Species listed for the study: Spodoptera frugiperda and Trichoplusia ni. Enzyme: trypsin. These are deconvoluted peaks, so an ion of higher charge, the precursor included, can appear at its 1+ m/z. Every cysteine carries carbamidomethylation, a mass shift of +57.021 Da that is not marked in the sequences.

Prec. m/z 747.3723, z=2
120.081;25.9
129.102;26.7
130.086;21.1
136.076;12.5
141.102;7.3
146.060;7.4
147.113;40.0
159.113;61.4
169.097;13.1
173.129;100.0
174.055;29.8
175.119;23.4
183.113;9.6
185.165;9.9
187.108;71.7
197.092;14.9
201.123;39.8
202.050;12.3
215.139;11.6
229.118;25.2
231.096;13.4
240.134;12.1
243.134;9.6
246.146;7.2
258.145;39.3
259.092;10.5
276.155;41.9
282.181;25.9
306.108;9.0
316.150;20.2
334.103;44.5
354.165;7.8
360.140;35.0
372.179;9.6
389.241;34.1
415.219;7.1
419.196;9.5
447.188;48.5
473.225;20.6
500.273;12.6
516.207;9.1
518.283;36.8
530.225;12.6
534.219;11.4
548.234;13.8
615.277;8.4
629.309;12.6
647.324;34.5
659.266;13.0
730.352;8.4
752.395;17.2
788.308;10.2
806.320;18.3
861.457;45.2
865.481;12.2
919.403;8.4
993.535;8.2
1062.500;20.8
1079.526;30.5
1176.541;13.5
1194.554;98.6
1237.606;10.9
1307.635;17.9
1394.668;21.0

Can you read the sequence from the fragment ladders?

With m/z 747.3723 and charge 2+, the precursor has a neutral mass of 1492.730 Da.

y ladder as read from the C-terminus, with water plus a proton (19.018) as the base:
y1 147.113: +128.095 = K
y2 276.155: +129.042 = E
y3 389.241: +113.086 = L/I
y4 518.283: +129.042 = E
y5 647.324: +129.041 = E
y7 861.457: +214.133 = a gap that may be L/I + T (this step gives no order)
y(n) 1079.526: +218.069 = a gap that may be A + M(+15.99), or M + S (this step gives no order)
y(n) 1194.554: +115.028 = D
y(n) 1307.635: +113.081 = L/I
y(n) 1394.668: +87.033 = S
Remainder from the last y ion to MH+: 99.07 = V

The b series is read from the N-terminus and starts from a proton (1.007):
b2 187.108: +186.101 = a gap that may be S + V (this step gives no order)
b4 415.219: +228.111 = a gap that may be D + L/I, or E + V, or M + P (this step gives no order)

What the steps support is VSLD(218.069 Da)(214.133 Da)EELEK; they leave the rest open. L stands for leucine or isoleucine, which have the same mass.

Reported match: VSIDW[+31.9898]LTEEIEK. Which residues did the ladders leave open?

218.069 Da is W[+31.9898], whose residues add up to 218.069.
214.133 Da is LT, whose residues add up to 214.132.
Whole peptide: calculated 1492.730 Da, measured 1492.730.

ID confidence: 90%
Assignments: y1-H2O = 129.102; y1-NH3 = 130.086; y1 = 147.113; a2 = 159.113; b2-H2O = 169.097; int(SI-CO) = 173.129; int(SI-H2O) = 183.113; b2 = 187.108; int(SI) = 201.123; int(LT) = 215.139; int(ID) = 229.118; int(TE) = 231.096; int(EI) = 243.134; y2-H2O = 258.145; int(EE) = 259.092; y2 = 276.155; b3-H2O = 282.181; int(DW[+31.9898]-CO) = 306.108; int(SID) = 316.150; int(DW[+31.9898]) = 334.103; int(EEI-H2O) = 354.165; int(TEE) = 360.140; int(EEI) = 372.179; y3 = 389.241; b4 = 415.219; int(IDW[+31.9898]) = 447.188; int(LTEE) = 473.225; y4-H2O = 500.273; y4 = 518.283; int(SIDW[+31.9898]) = 534.219; int(DW[+31.9898]LT) = 548.234; b5-H2O = 615.277; y5-H2O = 629.309; y5 = 647.324; y7 = 861.457; y8-NH3 = 1062.500; y8 = 1079.526; y9-H2O = 1176.541; y9 = 1194.554; y10 = 1307.635; y11 = 1394.668